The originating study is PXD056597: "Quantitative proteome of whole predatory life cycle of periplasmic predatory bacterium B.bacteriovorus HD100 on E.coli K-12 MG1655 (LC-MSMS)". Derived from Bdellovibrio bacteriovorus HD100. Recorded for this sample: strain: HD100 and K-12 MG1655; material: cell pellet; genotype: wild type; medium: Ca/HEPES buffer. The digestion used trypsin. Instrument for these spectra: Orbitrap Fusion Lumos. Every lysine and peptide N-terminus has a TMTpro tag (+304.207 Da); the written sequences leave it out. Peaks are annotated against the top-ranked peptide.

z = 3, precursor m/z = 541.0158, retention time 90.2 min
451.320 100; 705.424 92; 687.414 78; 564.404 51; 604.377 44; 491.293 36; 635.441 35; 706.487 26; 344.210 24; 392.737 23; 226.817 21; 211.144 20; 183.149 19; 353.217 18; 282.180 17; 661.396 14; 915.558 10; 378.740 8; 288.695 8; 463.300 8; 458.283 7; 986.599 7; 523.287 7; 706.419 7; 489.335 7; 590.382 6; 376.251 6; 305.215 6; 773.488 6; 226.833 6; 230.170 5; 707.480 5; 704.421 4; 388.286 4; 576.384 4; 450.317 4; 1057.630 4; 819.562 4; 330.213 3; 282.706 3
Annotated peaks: 451.320 -> y1 | 564.404 -> y2 | 282.706 -> y2^2+ | 635.441 -> y3 | 819.562 -> y5 | 491.293 -> b1 | 604.377 -> b2 | 705.424 -> b3 | 915.558 -> b5 | 986.599 -> b6 | 1057.630 -> b7 | 687.414 -> b3-18 | 463.300 -> a1 | 576.384 -> a2 | 183.149 -> int. PL-28 | 211.144 -> int. PL | 282.180 -> int. PLA | 353.217 -> int. PLAA | 305.215 -> intact tag
Peptide call: WLTPLAALK
P(correct): 0.99
Other contenders: none
Modifications: only the fixed ones | Formula: C66[13C]14H131N13[15N]4O17 | Explained intensity: 73% | Bond coverage: 8 of 8 | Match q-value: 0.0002